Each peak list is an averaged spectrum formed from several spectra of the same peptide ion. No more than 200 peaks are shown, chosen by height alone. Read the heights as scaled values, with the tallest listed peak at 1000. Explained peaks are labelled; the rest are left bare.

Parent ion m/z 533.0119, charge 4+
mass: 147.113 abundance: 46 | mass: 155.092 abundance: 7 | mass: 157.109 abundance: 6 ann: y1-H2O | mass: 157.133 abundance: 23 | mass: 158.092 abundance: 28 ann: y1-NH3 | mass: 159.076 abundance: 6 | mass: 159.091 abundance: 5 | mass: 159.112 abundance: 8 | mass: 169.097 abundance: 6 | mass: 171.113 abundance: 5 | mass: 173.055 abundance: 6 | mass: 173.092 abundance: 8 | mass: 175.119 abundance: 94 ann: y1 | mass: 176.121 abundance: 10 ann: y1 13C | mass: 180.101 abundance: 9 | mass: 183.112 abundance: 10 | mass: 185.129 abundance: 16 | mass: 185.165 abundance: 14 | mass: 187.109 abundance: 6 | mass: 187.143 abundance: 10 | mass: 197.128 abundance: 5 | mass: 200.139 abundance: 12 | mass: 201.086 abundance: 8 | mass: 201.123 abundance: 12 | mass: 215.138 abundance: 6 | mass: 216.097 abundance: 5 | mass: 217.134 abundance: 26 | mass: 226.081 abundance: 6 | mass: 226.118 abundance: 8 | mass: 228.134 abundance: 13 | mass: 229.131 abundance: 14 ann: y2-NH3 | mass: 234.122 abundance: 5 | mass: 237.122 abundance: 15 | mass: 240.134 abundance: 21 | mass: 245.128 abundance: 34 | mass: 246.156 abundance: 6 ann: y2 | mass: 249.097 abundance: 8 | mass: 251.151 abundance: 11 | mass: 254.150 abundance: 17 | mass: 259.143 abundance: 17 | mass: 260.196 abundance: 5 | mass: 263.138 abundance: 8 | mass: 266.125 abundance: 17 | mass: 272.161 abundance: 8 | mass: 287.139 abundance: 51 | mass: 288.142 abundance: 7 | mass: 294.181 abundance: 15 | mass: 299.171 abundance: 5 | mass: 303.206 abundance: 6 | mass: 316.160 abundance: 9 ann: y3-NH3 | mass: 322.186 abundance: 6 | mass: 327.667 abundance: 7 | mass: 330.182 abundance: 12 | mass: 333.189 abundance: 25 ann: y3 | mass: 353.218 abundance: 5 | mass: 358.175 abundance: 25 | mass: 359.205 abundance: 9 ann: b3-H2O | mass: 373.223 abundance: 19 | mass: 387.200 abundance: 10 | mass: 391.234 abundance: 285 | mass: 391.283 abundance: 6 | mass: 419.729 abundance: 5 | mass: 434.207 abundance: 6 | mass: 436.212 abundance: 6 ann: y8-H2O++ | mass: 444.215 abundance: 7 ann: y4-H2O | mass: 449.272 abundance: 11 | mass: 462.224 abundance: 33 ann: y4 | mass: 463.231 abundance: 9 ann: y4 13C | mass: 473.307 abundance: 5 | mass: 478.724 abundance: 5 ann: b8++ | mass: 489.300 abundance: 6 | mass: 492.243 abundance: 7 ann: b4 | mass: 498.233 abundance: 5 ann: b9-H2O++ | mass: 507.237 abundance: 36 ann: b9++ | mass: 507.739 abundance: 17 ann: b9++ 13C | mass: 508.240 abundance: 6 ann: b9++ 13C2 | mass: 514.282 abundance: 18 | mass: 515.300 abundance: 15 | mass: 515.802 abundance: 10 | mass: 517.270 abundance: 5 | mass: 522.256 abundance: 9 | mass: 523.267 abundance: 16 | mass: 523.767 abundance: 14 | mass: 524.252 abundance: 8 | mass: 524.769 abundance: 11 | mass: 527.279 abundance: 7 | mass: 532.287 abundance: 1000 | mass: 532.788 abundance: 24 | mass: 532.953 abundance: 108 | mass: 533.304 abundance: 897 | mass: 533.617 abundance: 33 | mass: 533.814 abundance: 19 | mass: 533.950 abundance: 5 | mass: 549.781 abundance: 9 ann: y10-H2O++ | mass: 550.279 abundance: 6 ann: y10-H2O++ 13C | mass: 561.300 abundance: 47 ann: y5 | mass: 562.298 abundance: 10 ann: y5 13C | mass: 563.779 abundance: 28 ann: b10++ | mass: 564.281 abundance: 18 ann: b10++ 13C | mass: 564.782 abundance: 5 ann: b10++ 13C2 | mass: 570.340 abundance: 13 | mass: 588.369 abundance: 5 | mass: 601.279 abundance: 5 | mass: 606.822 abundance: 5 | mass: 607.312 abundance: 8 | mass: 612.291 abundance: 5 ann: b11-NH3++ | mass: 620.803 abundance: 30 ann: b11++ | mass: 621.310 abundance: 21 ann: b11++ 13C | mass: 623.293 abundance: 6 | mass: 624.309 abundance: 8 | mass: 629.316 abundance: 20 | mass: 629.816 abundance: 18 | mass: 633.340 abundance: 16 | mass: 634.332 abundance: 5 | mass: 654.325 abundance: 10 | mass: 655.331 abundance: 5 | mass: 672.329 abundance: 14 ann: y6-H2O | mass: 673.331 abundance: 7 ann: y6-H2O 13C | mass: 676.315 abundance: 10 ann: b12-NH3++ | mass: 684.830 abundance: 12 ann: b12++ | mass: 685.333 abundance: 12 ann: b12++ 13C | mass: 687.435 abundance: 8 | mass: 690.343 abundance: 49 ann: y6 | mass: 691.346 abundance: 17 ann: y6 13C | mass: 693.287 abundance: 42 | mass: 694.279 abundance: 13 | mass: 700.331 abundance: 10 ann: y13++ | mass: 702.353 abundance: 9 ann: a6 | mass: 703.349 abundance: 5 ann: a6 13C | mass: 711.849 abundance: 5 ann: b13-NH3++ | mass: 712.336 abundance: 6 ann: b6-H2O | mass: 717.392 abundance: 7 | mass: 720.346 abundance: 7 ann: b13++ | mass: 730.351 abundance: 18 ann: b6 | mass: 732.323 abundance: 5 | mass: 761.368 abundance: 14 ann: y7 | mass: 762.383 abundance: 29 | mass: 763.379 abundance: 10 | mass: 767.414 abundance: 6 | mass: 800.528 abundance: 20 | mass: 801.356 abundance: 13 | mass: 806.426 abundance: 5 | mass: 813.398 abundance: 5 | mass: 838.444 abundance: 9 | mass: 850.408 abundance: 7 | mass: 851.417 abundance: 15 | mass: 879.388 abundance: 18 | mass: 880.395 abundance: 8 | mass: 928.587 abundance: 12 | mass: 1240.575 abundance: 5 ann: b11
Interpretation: KTFDTHPEGLNQAEVESAR
Conf.: almost certain
Modified residues: none; Molecular formula: C90H141N27O33; Residues the ladder does not order: K1-D4, T5-H6, P7-E8

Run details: The sample was taken from Escherichia coli. For these spectra the fragmentation method was HCD.